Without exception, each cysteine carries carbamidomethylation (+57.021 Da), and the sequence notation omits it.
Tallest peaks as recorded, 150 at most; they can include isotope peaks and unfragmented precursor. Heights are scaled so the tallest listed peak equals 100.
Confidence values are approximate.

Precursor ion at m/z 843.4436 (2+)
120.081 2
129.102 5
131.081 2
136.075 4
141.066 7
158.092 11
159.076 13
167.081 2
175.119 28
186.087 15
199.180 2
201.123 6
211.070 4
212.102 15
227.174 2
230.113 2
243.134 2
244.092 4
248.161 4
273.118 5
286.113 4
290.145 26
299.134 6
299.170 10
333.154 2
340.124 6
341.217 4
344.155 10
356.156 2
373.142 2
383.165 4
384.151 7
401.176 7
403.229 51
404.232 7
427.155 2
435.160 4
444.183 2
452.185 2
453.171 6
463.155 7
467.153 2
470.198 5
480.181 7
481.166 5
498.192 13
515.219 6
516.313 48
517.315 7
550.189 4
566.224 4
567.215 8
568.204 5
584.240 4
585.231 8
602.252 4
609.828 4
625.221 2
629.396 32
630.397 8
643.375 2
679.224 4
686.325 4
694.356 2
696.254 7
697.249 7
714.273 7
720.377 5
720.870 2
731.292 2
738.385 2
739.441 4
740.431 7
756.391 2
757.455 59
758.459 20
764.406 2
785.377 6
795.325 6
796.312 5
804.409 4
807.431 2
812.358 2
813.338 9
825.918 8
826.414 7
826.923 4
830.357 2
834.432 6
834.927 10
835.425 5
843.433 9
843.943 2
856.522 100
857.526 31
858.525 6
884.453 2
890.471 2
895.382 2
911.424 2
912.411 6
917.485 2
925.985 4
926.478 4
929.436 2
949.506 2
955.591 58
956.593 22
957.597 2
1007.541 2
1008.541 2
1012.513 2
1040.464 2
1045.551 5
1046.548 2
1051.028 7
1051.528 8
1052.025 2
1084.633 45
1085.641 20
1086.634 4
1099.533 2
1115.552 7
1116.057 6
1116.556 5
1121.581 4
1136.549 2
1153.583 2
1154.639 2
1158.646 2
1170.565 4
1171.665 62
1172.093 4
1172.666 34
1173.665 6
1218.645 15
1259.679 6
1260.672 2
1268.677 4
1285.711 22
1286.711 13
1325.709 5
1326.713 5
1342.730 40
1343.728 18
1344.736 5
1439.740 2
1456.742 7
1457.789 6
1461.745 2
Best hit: ASANGNSEVVQLLLDR
Est. probability: 99%
PTMs: none
Mass error: -1.0 ppm
Intensity explained: 75%
Bonds covered: 14 of 15
Residues the ladder does not order: A1-S2
Explained peaks: 175.119 y1 | 290.145 y2 | 403.229 y3 | 516.313 y4 | 629.396 y5 | 757.455 y6 | 856.522 y7 | 955.591 y8 | 1084.633 y9 | 1171.665 y10 | 1285.711 y11 | 1342.730 y12 | 764.406 y14^2+ | 159.076 b2 | 230.113 b3 | 344.155 b4 | 401.176 b5 | 515.219 b6 | 602.252 b7 | 731.292 b8 | 830.357 b9 | 929.436 b10 | 1170.565 b12 | 158.092 y1-17 | 273.118 y2-17 | 739.441 y6-18 | 740.431 y6-17 | 1154.639 y10-17 | 1268.677 y11-17 | 1325.709 y12-17 | 1439.740 y13-17 | 720.377 y13-17^2+ | 141.066 b2-18 | 212.102 b3-18 | 383.165 b5-18 | 384.151 b5-17 | 498.192 b6-17 | 584.240 b7-18 | 585.231 b7-17 | 714.273 b8-17 | 812.358 b9-18 | 813.338 b9-17 | 911.424 b10-18 | 912.411 b10-17 | 1040.464 b11-17 | 131.081 a2 | 834.432 p-18^2+ | 834.927 p-17^2+ | 186.087 internal AN | 199.180 internal LL-28 | 227.174 internal LL | 286.113 internal NGN | 341.217 internal VQL | 404.232 y3 M+1 | 517.315 y4 M+1 | 630.397 y5 M+1 | 758.459 y6 M+1 | 835.425 p-17^2+ M+1 | 857.526 y7 M+1 | 858.525 y7 M+2 | 956.593 y8 M+1 | 957.597 y8 M+2 | 1085.641 y9 M+1 | 1172.666 y10 M+1 | 1173.665 y10 M+2 | 1286.711 y11 M+1 | 1326.713 y12-17 M+1 | 1343.728 y12 M+1 | 1344.736 y12 M+2

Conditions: Sample from Homo sapiens. Which fragmentation method? HCD.